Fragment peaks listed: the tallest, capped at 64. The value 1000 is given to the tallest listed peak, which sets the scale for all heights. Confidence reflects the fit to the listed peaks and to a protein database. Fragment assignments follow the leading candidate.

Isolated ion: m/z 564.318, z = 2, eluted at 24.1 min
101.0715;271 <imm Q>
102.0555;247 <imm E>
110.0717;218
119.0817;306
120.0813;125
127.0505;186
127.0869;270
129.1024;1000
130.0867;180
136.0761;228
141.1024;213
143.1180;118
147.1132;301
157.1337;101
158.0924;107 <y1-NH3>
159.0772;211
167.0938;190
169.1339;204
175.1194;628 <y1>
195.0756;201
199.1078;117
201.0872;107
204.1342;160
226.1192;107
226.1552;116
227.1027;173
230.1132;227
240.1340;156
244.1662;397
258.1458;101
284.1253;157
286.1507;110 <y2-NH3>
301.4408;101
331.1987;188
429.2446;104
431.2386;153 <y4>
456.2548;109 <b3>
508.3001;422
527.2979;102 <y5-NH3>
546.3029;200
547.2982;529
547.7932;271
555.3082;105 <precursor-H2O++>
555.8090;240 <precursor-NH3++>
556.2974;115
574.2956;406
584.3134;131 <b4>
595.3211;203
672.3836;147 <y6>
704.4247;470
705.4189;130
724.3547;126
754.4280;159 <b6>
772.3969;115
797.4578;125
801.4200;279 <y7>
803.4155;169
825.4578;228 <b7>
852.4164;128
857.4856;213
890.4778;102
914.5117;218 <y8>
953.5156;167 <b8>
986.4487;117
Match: [Carbamidomethyl]-RLEQLGAQR
Reliability: fair
Measured neutral mass: 1126.621 Da

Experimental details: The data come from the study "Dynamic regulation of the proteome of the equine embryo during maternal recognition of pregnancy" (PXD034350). Sampled organism(s): Equus caballus. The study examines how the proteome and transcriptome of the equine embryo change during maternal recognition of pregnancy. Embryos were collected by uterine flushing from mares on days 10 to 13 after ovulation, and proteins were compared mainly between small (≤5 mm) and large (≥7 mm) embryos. Experimental condition: material: embryo (conceptus). The digesting enzyme was trypsin. Mass spectrometer: Q Exactive HF. Fragmentation method: HCD.